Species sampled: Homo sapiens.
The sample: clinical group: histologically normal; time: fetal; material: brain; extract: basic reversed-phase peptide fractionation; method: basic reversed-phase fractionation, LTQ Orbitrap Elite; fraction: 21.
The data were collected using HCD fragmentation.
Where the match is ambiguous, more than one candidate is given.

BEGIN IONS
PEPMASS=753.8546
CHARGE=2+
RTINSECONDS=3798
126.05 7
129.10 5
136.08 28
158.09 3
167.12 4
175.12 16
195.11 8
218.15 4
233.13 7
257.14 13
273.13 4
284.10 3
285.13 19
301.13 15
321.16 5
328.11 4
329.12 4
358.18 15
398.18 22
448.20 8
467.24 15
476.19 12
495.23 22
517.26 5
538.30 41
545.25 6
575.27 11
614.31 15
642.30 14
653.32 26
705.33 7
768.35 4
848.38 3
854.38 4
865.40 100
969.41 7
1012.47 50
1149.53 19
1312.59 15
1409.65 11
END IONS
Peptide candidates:
1) PPYHFPDDLSYR (99%)
Mods: none; Formula: C71H95N17O20; Theoretical neutral mass: 1505.6939 Da; Share of listed intensity explained: 92%; Cleavages seen: 9 of 11; Organism: Homo sapiens; Precursor neutral mass: 1505.695 Da
Fragment assignments: 865.40 y7+, 1012.47 y8+, 538.30 y4+, 136.08 Imm-Y, 653.32 y5+, 495.23 b4+, 398.18 int. PYH, 1149.53 y9+, 285.13 int. HF, 175.12 y1+, 1312.59 y10+, 614.31 a5+, 358.18 b3+, 467.24 a4+, 301.13 int. YH, 642.30 b5+, 257.14 int. HF-CO, 575.27 y9++, 1409.65 y11+, 448.20 int. YHF, 195.11 b2+, 705.33 y11++, 969.41 b8+, 545.25 int. PYHF, 321.16 y2-NH3+, 768.35 y6+, 167.12 a2+, 328.11 int. PDD, 854.38 b7+, 273.13 int. YH-CO, 848.38 y7-NH3+, 158.09 y1-NH3+